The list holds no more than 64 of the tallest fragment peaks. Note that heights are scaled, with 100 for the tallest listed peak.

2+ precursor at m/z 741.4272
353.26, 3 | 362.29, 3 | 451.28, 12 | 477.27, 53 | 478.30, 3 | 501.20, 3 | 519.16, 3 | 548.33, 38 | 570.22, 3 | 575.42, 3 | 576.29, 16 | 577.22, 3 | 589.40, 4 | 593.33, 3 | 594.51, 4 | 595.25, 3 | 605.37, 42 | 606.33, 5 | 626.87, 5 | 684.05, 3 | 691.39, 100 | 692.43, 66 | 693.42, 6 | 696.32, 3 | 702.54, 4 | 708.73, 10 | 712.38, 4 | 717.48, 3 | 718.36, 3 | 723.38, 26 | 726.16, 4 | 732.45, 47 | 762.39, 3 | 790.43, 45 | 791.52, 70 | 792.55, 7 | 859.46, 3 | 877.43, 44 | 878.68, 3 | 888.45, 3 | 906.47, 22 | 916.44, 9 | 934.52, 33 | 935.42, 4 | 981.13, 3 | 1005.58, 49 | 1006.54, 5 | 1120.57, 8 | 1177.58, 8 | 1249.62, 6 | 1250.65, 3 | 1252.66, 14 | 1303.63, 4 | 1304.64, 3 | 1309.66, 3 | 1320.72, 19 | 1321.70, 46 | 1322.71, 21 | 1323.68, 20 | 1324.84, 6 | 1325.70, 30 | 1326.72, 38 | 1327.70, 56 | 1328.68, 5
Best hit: [+304.2071]-GDVDVSGPK[+304.2071] (0.99)
Calculated mass: 1480.8383 Da
Bond coverage: 8 of 8
Protein: Neuroblast differentiation-associated protein AHNAK (AHNAK, Q09666)
Position in protein: 3309-3317
Organism: Homo sapiens
Stretches of unproven order: none
Labelled peaks:
353.26, 3 (?) | 362.29, 3 (b1) | 451.28, 12 (y1) | 477.27, 53 (b2) | 478.30, 3 (b2 isotope) | 501.20, 3 (?) | 519.16, 3 (?) | 548.33, 38 (y2 or a3) | 570.22, 3 (?) | 575.42, 3 (?) | 576.29, 16 (b3) | 577.22, 3 (b3 isotope) | 589.40, 4 (?) | 593.33, 3 (?) | 594.51, 4 (?) | 595.25, 3 (?) | 605.37, 42 (y3) | 606.33, 5 (y3 isotope) | 626.87, 5 (?) | 684.05, 3 (?) | 691.39, 100 (b4) | 692.43, 66 (y4) | 693.42, 6 (y4 isotope) | 696.32, 3 (?) | 702.54, 4 (?) | 708.73, 10 (?) | 712.38, 4 (?) | 717.48, 3 (?) | 718.36, 3 (?) | 723.38, 26 (?) | 726.16, 4 (?) | 732.45, 47 (p-H2O++) | 762.39, 3 (a5) | 790.43, 45 (b5) | 791.52, 70 (y5) | 792.55, 7 (y5 isotope) | 859.46, 3 (b6-H2O) | 877.43, 44 (b6) | 878.68, 3 (?) | 888.45, 3 (y6-H2O) | 906.47, 22 (y6) | 916.44, 9 (b7-H2O) | 934.52, 33 (b7) | 935.42, 4 (b7 isotope) | 981.13, 3 (?) | 1005.58, 49 (y7) | 1006.54, 5 (y7 isotope) | 1120.57, 8 (y8) | 1177.58, 8 (?) | 1249.62, 6 (?) | 1250.65, 3 (?) | 1252.66, 14 (?) | 1303.63, 4 (?) | 1304.64, 3 (?) | 1309.66, 3 (?) | 1320.72, 19 (?) | 1321.70, 46 (?) | 1322.71, 21 (?) | 1323.68, 20 (?) | 1324.84, 6 (?) | 1325.70, 30 (?) | 1326.72, 38 (?) | 1327.70, 56 (?) | 1328.68, 5 (?)

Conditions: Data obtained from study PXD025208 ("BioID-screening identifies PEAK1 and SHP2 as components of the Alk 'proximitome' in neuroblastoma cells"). Source species: Homo sapiens. The study used BioID proximity labelling to identify proteins near the receptor tyrosine kinase ALK in neuroblastoma cells. Cells expressing inducible ALK-BirA* fusions were stimulated with ALKAL ligands with or without the ALK inhibitor lorlatinib. Biotinylated proteins were pulled down and quantified by TMT multiplexing. Sample conditions: strain: neuroblastoma cell line expressing inducible ALK-BirA*; material: cells; extract: streptavidin pull-down of biotinylated proteins. Proteins were subjected to digestion with trypsin. Run on Orbitrap Fusion Lumos, fragmented with CID. MS2 resolution: low (0.5 m/z tolerance).